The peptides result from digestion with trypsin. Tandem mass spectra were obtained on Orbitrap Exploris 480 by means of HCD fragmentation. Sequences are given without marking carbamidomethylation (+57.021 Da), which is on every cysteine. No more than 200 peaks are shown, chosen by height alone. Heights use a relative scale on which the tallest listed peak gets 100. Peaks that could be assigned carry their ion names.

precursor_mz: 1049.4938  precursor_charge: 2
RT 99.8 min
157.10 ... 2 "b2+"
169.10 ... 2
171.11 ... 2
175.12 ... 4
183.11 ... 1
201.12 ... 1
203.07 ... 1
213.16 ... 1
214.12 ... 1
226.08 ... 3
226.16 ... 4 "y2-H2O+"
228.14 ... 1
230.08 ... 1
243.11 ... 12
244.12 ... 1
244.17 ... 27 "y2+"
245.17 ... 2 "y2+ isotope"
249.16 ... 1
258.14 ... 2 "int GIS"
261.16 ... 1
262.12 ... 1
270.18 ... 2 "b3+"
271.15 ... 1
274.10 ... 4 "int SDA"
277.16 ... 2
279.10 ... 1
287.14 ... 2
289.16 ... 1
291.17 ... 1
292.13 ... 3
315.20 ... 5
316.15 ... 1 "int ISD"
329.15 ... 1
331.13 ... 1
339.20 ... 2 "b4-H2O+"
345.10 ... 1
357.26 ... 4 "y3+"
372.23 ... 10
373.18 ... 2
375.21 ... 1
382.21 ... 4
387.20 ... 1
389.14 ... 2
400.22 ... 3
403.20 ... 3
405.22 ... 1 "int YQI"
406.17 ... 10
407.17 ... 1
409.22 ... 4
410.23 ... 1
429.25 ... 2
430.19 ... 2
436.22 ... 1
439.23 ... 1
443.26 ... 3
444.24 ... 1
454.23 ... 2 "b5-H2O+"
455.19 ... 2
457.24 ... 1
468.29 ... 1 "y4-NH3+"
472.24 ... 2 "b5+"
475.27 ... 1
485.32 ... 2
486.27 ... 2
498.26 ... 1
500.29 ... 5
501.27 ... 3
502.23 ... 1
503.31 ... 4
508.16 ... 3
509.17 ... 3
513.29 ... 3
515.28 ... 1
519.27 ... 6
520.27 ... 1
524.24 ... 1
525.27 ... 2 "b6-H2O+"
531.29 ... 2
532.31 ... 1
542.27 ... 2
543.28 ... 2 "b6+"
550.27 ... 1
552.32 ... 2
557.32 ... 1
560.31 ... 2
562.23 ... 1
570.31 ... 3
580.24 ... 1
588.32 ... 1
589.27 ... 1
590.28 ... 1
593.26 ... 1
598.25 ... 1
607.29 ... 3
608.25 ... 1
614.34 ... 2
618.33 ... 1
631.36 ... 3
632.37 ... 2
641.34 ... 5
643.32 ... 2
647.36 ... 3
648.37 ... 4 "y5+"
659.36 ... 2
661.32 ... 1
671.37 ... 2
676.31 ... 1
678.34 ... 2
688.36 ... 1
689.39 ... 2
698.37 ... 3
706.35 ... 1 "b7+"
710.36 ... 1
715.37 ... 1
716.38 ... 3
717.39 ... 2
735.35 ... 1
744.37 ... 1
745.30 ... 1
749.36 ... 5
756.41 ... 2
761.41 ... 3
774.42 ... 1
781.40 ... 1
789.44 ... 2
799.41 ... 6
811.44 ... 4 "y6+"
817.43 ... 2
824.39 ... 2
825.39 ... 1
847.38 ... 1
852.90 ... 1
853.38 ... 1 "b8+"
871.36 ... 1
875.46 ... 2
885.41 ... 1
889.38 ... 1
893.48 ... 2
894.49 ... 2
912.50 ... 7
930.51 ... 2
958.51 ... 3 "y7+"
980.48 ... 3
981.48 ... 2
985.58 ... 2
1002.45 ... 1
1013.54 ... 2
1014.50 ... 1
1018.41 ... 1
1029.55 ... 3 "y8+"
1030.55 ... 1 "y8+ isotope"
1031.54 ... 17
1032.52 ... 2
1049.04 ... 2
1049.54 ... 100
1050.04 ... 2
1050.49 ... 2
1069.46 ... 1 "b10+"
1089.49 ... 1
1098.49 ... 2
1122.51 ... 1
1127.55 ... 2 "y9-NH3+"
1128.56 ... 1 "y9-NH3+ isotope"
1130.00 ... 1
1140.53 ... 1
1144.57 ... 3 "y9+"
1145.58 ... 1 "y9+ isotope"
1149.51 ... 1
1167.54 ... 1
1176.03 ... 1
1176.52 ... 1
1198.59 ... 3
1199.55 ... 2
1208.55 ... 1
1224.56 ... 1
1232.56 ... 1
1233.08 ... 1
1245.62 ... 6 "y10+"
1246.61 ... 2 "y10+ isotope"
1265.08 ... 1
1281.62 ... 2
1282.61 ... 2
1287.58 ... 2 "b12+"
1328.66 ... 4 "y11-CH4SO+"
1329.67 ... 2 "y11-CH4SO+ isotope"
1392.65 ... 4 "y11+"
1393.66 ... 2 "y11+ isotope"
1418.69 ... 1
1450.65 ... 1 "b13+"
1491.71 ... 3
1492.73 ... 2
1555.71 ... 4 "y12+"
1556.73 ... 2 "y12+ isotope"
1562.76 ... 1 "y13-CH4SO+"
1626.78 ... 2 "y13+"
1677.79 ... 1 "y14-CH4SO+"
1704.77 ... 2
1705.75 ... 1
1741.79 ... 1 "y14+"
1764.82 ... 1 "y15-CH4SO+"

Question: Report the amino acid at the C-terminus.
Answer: It is lysine (K).

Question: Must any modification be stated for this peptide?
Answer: Yep: oxidation on M8.

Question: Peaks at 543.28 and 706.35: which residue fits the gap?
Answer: Gap 163.07: tyrosine (Y), residue mass 163.06.

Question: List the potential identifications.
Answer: VGISDAYM[Oxidation]TDAFYYQIPK (confidence 99%)

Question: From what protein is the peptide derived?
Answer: PSI domain-containing protein (A0A8R2GD22), residues 326 to 343; it is shared, with other genes numbering 1.